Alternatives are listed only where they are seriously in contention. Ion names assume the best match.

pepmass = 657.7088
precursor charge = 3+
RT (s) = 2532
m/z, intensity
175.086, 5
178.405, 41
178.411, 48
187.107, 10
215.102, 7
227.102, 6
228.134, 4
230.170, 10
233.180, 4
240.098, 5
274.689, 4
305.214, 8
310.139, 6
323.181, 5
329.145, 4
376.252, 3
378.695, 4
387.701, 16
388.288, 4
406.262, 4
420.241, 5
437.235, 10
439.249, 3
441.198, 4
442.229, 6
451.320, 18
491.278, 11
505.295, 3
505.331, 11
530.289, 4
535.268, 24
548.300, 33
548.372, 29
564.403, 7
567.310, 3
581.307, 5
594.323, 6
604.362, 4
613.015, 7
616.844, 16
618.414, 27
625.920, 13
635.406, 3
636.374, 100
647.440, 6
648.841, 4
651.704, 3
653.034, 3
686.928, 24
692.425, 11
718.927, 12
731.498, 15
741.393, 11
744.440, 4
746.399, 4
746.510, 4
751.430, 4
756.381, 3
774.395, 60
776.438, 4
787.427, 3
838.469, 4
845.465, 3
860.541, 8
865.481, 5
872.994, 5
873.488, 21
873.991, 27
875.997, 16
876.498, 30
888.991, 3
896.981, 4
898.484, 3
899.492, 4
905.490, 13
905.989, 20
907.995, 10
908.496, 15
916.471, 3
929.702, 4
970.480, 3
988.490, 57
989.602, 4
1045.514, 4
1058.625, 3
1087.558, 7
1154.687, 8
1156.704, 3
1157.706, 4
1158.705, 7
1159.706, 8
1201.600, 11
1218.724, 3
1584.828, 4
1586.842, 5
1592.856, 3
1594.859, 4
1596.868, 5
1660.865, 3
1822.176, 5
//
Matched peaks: [(636.374, "precursor-CH4SO+++"), (686.928, "y9-CH4SO++"), (535.268, "b2+"), (451.320, "y1+"), (718.927, "y9++"), (305.214, "intact tag"), (564.403, "y2+"), (647.440, "y3-CH4SO+"), (420.241, "b1+"), (581.307, "b7++"), (744.440, "y10-CH4SO++"), (746.510, "y4-CH4SO+"), (776.438, "y10++"), (1045.514, "b6-NH3+"), (787.427, "b4-NH3+"), (651.704, "precursor-H2O+++"), (916.471, "b5-NH3+")]
Match: (+304.21)-DDLREEVVM(+15.99)LK(+304.21)
Match confidence: highly likely, 90%
Modifications: a TMTpro tag on the N-terminus, oxidation on M9 and a TMTpro tag on K11
Chemical formula: C73[13C]14H149N17[15N]4O27S
Intensity explained: 22%
Bond coverage: 5 of 10
Source protein: Isoform 4 of Leucine-rich repeat flightless-interacting protein 1 (LRRFIP1, Q32MZ4-4)
Species: Homo sapiens
Measured neutral mass: 1970.105 Da
Residues the ladder does not order: L3-V7, V8-M9

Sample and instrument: The sample analysed here came from Homo sapiens. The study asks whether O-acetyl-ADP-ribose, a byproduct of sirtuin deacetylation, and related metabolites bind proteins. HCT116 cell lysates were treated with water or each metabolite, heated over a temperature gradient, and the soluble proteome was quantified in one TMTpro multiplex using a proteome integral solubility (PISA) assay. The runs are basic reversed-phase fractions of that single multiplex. HCT116 NP-40 lysates treated 30 min with 1 mM metabolite or water, heated 48-58 °C, soluble fraction pooled, SP3 trypsin/LysC digestion, TMTpro labelling, basic RP fractionation (12 fractions), nanoLC-MS/MS on Orbitrap Fusion Lumos, HCD MS2. Sample details: strain: HCT116; material: cell lysate; extract: soluble fraction after 48-58 °C heat gradient; multiplexed treatments: water control, O-acetyl-ADP-ribose, ADP-ribose, nicotinamide, NAD, AMP (1 mM each). Proteolysis was carried out with trypsin. Spectra were acquired by HCD fragmentation; the instrument was Orbitrap Fusion Lumos.